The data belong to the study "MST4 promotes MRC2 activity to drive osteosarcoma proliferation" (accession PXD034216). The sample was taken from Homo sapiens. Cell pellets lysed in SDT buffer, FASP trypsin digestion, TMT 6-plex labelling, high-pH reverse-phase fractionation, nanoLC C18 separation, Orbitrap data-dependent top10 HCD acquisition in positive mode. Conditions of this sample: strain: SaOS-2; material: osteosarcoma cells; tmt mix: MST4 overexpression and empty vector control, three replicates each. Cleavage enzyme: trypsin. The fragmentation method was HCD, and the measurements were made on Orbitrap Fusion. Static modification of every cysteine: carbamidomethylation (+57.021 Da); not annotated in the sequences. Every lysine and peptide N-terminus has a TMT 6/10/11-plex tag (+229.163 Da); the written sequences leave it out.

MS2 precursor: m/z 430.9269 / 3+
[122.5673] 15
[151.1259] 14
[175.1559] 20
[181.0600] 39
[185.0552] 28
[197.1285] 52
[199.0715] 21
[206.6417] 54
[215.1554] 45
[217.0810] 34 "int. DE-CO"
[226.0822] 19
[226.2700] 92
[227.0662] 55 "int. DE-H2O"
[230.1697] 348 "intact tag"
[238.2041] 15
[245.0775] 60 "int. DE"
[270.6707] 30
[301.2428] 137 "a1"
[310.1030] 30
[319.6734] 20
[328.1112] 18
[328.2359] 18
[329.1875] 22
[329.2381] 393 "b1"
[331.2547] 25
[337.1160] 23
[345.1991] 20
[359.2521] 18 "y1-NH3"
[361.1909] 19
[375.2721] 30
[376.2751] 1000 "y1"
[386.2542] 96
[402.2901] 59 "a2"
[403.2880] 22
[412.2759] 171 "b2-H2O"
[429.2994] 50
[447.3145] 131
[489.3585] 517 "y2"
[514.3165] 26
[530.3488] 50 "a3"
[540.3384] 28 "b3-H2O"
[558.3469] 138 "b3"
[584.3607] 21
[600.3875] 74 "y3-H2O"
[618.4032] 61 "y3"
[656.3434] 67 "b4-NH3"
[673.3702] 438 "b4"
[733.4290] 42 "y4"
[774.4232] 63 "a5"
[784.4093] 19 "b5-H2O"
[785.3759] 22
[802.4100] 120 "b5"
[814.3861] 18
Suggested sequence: VTQDELK 0.98
Calculated mass: 1289.7597 Da; Error: -0.6 ppm; Cleavages seen: 5 of 6; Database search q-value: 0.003; Source protein: Nucleolin (NCL, P19338); Order taken from the database: T2-Q3